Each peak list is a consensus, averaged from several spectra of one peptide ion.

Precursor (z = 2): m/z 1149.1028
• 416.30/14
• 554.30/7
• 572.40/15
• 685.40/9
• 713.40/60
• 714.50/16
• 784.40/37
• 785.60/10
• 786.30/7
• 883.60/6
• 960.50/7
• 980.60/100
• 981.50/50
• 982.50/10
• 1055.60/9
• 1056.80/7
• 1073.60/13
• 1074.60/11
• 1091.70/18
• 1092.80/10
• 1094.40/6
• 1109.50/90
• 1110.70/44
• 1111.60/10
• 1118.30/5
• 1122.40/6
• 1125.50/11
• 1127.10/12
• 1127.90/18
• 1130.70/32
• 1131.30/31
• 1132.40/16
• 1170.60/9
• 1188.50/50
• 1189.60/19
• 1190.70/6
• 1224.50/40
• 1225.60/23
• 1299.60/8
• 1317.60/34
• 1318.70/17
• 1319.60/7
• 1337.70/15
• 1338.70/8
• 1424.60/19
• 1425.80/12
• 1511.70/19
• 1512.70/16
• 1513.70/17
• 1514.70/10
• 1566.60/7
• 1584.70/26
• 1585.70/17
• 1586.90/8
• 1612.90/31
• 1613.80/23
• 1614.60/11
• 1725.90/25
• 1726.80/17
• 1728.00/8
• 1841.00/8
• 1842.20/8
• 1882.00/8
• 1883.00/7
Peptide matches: {"KGGTIDITSSIDEPVAPAEGIAR": 0.99}
PTMs: none | Chemical formula: C98H165N27O36 | Calculated mass: 2296.1911 Da | Protein: Isoaspartyl dipeptidase (iadA, P39377) | Residues: 247-269 | Species: Escherichia coli
Peak annotations: 416.30 (y4), 713.40 (y7), 784.40 (y8), 883.60 (y9), 980.60 (y10), 1109.50 (y11), 1224.50 (y12), 1337.70 (y13), 1424.60 (y14), 1511.70 (y15), 1612.90 (y16), 1725.90 (y17), 1841.00 (y18), 572.40 (b6), 685.40 (b7), 786.30 (b8), 960.50 (b10), 1073.60 (b11), 1188.50 (b12), 1317.60 (b13), 1513.70 (b15), 1584.70 (b16), 1882.00 (b19), 554.30 (b6-H2O), 1055.60 (b11-H2O), 1170.60 (b12-H2O), 1299.60 (b13-H2O), 1566.60 (b16-H2O), 714.50 (y7 isotope), 785.60 (y8 isotope), 981.50 (y10 isotope), 1074.60 (b11 isotope), 1110.70 (y11 isotope), 1189.60 (b12 isotope), 1225.60 (y12 isotope), 1318.70 (b13 isotope), 1338.70 (y13 isotope), 1512.70 (y15 isotope), 1514.70 (b15 isotope), 1585.70 (b16 isotope), 1613.80 (y16 isotope), 1726.80 (y17 isotope), 1842.20 (y18 isotope), 1883.00 (b19 isotope)

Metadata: Species sampled: Escherichia coli. Fragmentation = CID. The fragment scans are low resolution (about ±0.5 m/z).